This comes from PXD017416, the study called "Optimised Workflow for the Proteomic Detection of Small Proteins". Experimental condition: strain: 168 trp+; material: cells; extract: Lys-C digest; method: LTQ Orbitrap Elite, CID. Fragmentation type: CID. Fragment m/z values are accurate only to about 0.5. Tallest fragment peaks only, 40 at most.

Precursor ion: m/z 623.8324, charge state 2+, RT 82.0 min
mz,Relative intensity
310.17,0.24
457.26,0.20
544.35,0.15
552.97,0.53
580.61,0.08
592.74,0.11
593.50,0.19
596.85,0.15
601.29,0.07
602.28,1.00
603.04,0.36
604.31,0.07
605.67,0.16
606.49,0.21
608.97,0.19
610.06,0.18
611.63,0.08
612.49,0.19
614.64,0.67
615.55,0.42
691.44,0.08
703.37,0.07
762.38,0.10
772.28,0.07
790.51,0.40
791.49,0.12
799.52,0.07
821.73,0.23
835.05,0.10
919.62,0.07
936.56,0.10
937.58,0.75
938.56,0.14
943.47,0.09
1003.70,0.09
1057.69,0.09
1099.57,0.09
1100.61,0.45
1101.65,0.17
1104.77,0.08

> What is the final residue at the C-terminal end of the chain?
Lysine, i.e. K.

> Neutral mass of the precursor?
Multiplying (m/z − 1.00728) by 2 gives a neutral mass of 1245.650 Da.

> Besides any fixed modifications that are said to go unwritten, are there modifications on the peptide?
Yes. Reportable: carbamylation on the N-terminus.

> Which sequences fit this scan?
[Carbamyl]-VTGSRFVFYK - 90%

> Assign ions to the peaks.
y2 = 310.17, y3 = 457.26, b5 = 544.35, y9^2 = 552.97, prec-18^2 = 614.64, b6 = 691.44, y5 = 703.37, b7 = 790.51, b7+i = 791.49, b8-18 = 919.62, b8 = 937.58, b8+i = 938.56, y8 = 1003.70, b9 = 1100.61, b9+i = 1101.65, y9 = 1104.77